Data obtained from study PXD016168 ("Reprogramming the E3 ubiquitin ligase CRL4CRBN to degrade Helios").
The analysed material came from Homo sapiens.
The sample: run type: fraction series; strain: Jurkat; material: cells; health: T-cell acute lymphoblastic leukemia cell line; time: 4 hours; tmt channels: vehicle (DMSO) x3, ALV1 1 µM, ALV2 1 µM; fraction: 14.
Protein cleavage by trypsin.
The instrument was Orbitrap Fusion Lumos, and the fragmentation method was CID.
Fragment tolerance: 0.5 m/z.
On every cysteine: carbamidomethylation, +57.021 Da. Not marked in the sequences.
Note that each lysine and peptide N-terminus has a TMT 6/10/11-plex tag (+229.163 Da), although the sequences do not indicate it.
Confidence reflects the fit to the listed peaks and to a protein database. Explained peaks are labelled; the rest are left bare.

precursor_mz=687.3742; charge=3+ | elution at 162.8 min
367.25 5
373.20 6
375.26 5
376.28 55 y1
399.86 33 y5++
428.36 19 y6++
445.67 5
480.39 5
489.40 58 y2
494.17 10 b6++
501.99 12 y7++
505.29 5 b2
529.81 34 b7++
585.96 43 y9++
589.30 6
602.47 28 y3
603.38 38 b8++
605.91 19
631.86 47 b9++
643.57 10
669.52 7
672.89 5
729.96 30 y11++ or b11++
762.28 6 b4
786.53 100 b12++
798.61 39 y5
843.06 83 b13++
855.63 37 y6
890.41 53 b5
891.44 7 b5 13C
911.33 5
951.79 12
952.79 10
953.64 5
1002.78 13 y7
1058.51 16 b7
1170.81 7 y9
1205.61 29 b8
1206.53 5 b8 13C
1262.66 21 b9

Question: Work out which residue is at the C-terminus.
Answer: Lysine [K].

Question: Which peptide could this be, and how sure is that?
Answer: CDPCQPAFGPVLLK - 99%

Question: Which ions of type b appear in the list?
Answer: b2, b4, b5, b6, b7, b8, b9, b12 and b13.

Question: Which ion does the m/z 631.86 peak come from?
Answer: The peak at m/z 631.86 is assigned to b9++, which represents the first 9 residues (CDPCQPAFG), charge 2+.

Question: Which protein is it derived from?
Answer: Dual E2 ubiquitin-conjugating enzyme/E3 ubiquitin-protein ligase BIRC6 (BIRC6, Q9NR09), residues 1417 to 1430.

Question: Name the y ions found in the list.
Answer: y1, y2, y3, y5, y6, y7 and y9.